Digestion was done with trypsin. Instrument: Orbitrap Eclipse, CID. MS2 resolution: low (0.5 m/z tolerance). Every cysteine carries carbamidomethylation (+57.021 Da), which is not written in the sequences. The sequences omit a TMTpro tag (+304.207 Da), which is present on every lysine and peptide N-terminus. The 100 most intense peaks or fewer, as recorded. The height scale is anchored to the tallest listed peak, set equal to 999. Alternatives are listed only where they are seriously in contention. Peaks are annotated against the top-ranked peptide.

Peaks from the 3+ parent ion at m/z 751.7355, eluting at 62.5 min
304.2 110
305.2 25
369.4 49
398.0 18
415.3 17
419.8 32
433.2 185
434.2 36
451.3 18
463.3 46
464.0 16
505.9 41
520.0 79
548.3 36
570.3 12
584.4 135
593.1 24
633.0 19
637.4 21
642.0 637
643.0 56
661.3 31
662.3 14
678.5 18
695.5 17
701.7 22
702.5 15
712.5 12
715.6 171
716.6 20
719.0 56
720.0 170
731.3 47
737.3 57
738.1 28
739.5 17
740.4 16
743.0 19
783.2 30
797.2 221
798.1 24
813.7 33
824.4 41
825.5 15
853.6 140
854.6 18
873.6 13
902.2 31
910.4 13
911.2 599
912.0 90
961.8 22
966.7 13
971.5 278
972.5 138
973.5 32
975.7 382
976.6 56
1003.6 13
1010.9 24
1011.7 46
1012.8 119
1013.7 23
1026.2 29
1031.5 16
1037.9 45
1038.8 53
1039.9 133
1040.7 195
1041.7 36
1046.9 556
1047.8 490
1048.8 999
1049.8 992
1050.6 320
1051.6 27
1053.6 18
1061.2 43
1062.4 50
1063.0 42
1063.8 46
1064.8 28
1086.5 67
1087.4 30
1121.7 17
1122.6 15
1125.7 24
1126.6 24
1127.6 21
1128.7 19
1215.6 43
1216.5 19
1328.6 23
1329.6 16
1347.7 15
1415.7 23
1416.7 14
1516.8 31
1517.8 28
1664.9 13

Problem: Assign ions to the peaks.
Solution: [(304.2, "y2"), (369.4, "b1++"), (419.8, "b2++"), (433.2, "y3"), (434.2, "y3 isotope"), (463.3, "b3++"), (520.0, "b4++"), (548.3, "y4"), (584.4, "b5++"), (642.0, "b6++"), (661.3, "y5"), (662.3, "y5 isotope"), (715.6, "b7++"), (797.2, "b8++"), (824.4, "y6"), (825.5, "y6 isotope"), (853.6, "b9++"), (911.2, "b10++"), (971.5, "y7"), (972.5, "y7 isotope"), (975.7, "b11++"), (1038.8, "b4"), (1039.9, "b12++"), (1086.5, "y8"), (1087.4, "y8 isotope"), (1215.6, "y9"), (1216.5, "y9 isotope"), (1328.6, "y10"), (1329.6, "y10 isotope"), (1415.7, "y11"), (1416.7, "y11 isotope"), (1516.8, "y12"), (1517.8, "y12 isotope")]

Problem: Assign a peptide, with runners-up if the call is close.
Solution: KTSLEDFYLDEER, confident

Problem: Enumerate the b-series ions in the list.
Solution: b1, b2, b3, b4, b5, b6, b7, b8, b9, b10, b11 and b12.

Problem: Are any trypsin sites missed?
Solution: 1 altogether: after K1.